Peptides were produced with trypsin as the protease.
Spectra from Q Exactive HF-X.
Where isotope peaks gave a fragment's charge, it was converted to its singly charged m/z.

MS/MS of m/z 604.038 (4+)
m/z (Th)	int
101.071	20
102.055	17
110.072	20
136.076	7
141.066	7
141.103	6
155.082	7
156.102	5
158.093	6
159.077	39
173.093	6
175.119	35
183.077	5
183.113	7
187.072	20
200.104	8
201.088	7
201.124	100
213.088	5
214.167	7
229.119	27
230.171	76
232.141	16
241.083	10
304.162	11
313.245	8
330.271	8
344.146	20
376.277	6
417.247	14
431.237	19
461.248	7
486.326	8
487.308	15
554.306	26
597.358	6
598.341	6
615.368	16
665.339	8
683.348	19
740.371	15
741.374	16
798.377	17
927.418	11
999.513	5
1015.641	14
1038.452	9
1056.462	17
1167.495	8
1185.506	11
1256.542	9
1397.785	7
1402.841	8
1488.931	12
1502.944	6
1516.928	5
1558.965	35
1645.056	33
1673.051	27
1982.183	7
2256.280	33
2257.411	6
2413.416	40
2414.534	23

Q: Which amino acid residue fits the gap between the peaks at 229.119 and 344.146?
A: The two peaks differ by 115.027; this matches aspartate (D), residue mass 115.027.

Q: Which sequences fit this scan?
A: DLDAQEK(tmt)QAEEEDEHLER
How sure: 0.99

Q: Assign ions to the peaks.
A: {"175.119": "y1 +R", "304.162": "y2 +E", "417.247": "y3 +L", "554.306": "y4 +H", "683.348": "y5 +E", "798.377": "y6 +D", "927.418": "y7 +E", "1056.462": "y8 +E", "1185.506": "y9 +E", "1256.542": "y10 +A", "229.119": "b2 +DL", "344.146": "b3 +D", "158.093": "y1-17", "665.339": "y5-18", "1038.452": "y8-18", "1167.495": "y9-18", "201.124": "a2", "597.358": "int QEK(tmt)-18", "615.368": "int QEK(tmt)", "101.071": "Imm-Q", "102.055": "Imm-E", "110.072": "Imm-H", "230.171": "cleaved tag"}

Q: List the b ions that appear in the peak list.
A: b2 and b3.

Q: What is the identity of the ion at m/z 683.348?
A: The ion y5 gives the peak at m/z 683.348; it corresponds to the last 5 residues (EHLER), charge 1+.

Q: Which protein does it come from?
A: EH domain-binding protein 1 (EHBP1, Q8NDI1), residues 1195 to 1212.